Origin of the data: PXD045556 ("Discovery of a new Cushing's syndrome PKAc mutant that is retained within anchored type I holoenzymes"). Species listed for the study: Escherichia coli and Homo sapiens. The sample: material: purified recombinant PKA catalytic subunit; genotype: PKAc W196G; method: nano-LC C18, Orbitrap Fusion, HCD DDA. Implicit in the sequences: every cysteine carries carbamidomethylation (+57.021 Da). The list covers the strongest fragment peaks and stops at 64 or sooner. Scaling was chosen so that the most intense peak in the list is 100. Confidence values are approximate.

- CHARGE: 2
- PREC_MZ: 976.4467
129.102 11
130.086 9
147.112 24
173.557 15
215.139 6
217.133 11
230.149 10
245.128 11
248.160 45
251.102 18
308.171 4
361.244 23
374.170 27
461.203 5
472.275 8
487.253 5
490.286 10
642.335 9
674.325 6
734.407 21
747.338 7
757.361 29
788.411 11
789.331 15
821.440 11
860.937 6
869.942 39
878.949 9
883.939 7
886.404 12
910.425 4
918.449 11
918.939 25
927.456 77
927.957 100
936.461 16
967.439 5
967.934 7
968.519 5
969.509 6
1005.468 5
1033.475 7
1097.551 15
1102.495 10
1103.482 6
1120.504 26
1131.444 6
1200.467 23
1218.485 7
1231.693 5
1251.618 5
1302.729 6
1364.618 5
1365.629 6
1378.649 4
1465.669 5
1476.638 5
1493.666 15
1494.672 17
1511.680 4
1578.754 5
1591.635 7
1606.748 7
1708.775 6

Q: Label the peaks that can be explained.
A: 147.11 y1 +K | 248.16 y2 +T | 361.24 y3 +L | 490.29 y4 +E | 734.41 y6 +PF | 821.44 y7 +S | 1097.55 y9 +EF | 918.94 y15^2 | 674.33 b6 | 1131.44 b9 +T[Phospho]EF | 1218.49 b10 +S | 1591.64 b13 +PFE | 129.10 y1-H2O | 130.09 y1-NH3 | 230.15 y2-H2O | 472.28 y4-H2O | 1251.62 y11-H3PO4 | 788.41 y14-H3PO4^2 | 869.94 y15-H3PO4^2 | 910.43 y15-NH3^2 | 757.36 b7-H3PO4 | 886.40 b8-H3PO4 | 1033.48 b9-H3PO4 | 1120.50 b10-H3PO4 | 1200.47 b10-H2O | 1364.62 b12-H3PO4 | 1493.67 b13-H3PO4 | 747.34 b13-H3PO4^2 | 1606.75 b14-H3PO4 | 251.10 a2 | 927.46 parent-H3PO4^2 | 967.44 parent-H2O^2 | 967.93 parent-NH3^2 | 215.14 internal-LT | 217.13 internal-PF-CO | 245.13 internal-PF | 374.17 internal-PFE | 461.20 internal-EFSP | 487.25 internal-PFEL | 927.96 parent-H3PO4^2+i | 1365.63 b12-H3PO4+i | 1494.67 b13-H3PO4+i

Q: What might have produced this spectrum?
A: DYPARAT[Phospho]EFSPFELTK
Chance of being right: 99%
Other possibilities: none found

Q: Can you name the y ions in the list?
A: y1, y2, y3, y4, y6, y7, y9 and y15.

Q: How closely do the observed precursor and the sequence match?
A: By calculation the m/z is 976.4455, which means an error of +1.2 ppm.